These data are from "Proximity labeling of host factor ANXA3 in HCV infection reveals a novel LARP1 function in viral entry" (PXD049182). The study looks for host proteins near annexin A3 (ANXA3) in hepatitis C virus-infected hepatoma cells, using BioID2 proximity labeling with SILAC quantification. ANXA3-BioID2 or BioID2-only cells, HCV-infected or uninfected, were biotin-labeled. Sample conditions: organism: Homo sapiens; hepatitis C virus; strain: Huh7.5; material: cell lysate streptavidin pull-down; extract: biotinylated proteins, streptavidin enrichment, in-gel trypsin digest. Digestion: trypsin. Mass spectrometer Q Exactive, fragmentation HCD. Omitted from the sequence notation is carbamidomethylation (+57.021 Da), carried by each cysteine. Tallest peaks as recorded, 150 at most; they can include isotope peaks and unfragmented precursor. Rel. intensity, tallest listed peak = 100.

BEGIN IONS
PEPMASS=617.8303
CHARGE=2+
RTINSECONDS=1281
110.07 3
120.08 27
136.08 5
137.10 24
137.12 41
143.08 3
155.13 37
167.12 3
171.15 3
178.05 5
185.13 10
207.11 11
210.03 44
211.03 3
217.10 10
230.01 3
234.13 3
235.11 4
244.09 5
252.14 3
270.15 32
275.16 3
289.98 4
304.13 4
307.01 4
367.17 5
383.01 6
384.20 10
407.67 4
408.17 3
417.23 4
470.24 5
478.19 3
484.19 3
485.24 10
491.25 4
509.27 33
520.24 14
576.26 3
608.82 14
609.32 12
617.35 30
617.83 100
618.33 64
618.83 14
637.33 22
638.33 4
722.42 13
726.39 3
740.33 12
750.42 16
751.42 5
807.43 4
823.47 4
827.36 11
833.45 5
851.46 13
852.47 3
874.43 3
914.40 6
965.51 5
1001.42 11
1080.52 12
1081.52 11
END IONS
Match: R(+10)QVDQLTNDK(+8) - confident
PTMs: a heavy SILAC label on R1 and a heavy SILAC label on K10 | Formula: C37[13C]12H85N11[15N]6O19 | Calculated mass: 1233.6432 Da | Precursor mass error: +2.3 ppm | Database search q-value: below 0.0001 | Protein match: Vimentin (VIM, P08670) | Neutral mass: 1233.646 Da
Annotated peaks: 137.12: y1-H2O; 155.13: y1; 244.09: int. DQ; 252.14: y2-H2O; 270.15: y2; 367.17: y3-NH3; 384.20: y3; 417.23: b7-H2O++; 485.24: y4; 509.27: b4; 608.82: precursor-H2O++; 609.32: precursor-H2O++ iso1; 617.83: precursor++; 618.33: precursor++ iso1; 637.33: b5; 722.42: a6; 726.39: y6; 750.42: b6; 823.47: a7; 833.45: b7-H2O; 851.46: b7; 852.47: b7 iso1; 965.51: b8